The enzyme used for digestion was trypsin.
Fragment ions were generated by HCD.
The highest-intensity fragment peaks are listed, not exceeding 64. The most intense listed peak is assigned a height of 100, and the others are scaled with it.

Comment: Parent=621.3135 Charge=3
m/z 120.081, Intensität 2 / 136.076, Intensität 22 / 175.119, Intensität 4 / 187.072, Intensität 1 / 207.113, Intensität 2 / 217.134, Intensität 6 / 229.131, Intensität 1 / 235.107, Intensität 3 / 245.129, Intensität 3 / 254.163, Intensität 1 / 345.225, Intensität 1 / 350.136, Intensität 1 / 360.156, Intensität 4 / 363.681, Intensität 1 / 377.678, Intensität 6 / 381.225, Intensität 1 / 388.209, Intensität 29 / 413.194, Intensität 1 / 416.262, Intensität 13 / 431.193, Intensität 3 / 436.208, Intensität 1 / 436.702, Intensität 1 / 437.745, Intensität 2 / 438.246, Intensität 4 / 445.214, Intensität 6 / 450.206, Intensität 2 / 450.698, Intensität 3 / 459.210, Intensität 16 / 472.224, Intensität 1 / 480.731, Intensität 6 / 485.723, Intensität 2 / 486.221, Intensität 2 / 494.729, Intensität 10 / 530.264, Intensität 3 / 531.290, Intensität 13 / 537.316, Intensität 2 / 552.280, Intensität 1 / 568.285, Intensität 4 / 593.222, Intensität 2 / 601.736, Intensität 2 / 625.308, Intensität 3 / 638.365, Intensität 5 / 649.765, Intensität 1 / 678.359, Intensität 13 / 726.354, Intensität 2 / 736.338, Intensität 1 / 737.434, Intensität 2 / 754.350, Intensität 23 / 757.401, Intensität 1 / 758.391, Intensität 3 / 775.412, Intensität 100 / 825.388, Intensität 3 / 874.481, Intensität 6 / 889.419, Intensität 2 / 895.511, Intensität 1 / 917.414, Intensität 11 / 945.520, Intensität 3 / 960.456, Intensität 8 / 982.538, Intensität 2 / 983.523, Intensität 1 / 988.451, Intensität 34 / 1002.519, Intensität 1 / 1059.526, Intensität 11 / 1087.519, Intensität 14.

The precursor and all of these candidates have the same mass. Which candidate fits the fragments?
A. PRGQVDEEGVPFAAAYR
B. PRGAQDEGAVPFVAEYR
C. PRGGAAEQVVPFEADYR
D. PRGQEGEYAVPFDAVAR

D; PRGQEGEYAVPFDAVAR.

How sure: very strong, 99%
Explained peaks:
y7	775.412
b9	988.451
y7²⁺	388.209
b7	754.350
immonium Y	136.076
b8²⁺	459.210
b10	1087.519
y6	678.359
y5	531.290
y4	416.262
b8	917.414
a10	1059.526
b9²⁺	494.729
a9	960.456
y8	874.481
int. PF-CO	217.134
b7²⁺	377.678
b5	568.285
int. PFD	360.156
y1	175.119
int. PFDA	431.193
y9	945.520
b8-NH3²⁺	450.698
b6	625.308
int. PFDAV	530.264
int. PF	245.129
y7-NH3	758.391
int. YA	235.107
a8	889.419
a7	726.354
b9-H2O²⁺ 13C	486.221
immonium F	120.081
b8-H2O²⁺	450.206
y8²⁺	437.745
b9-H2O²⁺	485.723
int. YA-CO	207.113
y3	345.225
int. EG	187.072
b2	254.163
y7-H2O	757.401
y2-NH3	229.131
int. GEY	350.136
b7-H2O	736.338